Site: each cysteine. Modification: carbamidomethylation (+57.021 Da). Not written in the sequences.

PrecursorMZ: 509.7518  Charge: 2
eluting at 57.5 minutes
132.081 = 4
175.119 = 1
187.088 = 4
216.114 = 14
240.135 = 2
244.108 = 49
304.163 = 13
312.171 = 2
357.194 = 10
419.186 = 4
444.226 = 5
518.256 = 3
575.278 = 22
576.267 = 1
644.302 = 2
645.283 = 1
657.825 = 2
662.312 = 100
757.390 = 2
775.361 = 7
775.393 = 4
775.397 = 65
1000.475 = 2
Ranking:
- GWISGVDER (near certain, 99%)
Mods: none
Theoretical neutral mass: 1017.4880 Da
Error: +1.1 ppm
Intensity explained: 72%
Bonds covered: 7 of 8
Protein match: Myoferlin (D915_000973, A0A4E0RXP6)
Protein's organism: Fasciola hepatica
Precursor neutral mass: 1017.489 Da
Ion assignments:
175.119 → y1
216.114 → a2
244.108 → b2
304.163 → y2
357.194 → b3
419.186 → y3
444.226 → b4
518.256 → y4
575.278 → y5
644.302 → y6-H2O
645.283 → y6-NH3
662.312 → y6
757.390 → y7-H2O
775.393 → y7

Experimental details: The sample was taken from Fasciola hepatica. Experimental condition: material: extracellular vesicles from excretory-secretory products; time: adult stage, 5 h culture; extract: gravity flow dialysis isolation. The peptides come from proteins digested with trypsin.